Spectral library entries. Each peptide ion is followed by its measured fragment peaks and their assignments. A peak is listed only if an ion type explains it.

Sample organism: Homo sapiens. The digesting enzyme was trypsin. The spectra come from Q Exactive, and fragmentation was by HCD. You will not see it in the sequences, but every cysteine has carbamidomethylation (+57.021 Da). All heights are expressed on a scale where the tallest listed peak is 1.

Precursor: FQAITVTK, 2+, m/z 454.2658
peak(101.071, 0.04) immonium Q; peak(120.080, 1.00) immonium F; peak(129.102, 0.38) y1-H2O; peak(130.086, 0.12) y1-NH3
peak(147.112, 0.22) y1; peak(248.159, 0.10) y2; peak(259.107, 0.11) b2-NH3; peak(276.132, 0.22) b2
peak(347.170, 0.04) b3; peak(347.231, 0.03) y3; peak(371.725, 0.06) y7-H2O^2; peak(445.753, 0.07) p-NH3^2
peak(448.276, 0.08) y4; peak(561.361, 0.09) y5; peak(632.394, 0.65) y6; peak(642.363, 0.05) b6-H2O
peak(743.426, 0.13) y7-NH3; peak(760.450, 0.09) y7
Assignment confidence: secure

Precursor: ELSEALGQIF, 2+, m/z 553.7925
peak(120.082, 0.33) immonium F; peak(166.087, 0.52) y1; peak(215.140, 0.09) a2; peak(279.172, 0.14) y2
peak(288.119, 0.05) internal-SEA; peak(299.173, 0.10) internal-LGQ; peak(312.157, 0.04) b3-H2O; peak(441.199, 0.04) b4-H2O
peak(512.236, 0.13) b5-H2O; peak(530.250, 0.18) b5; peak(625.322, 0.05) b6-H2O; peak(643.332, 0.10) b6
peak(700.355, 0.03) b7; peak(810.402, 0.05) b8-H2O; peak(828.408, 0.15) b8; peak(846.436, 0.03) y8-H2O
peak(847.427, 1.00) y8-NH3; peak(941.489, 0.04) b9
Assignment confidence: secure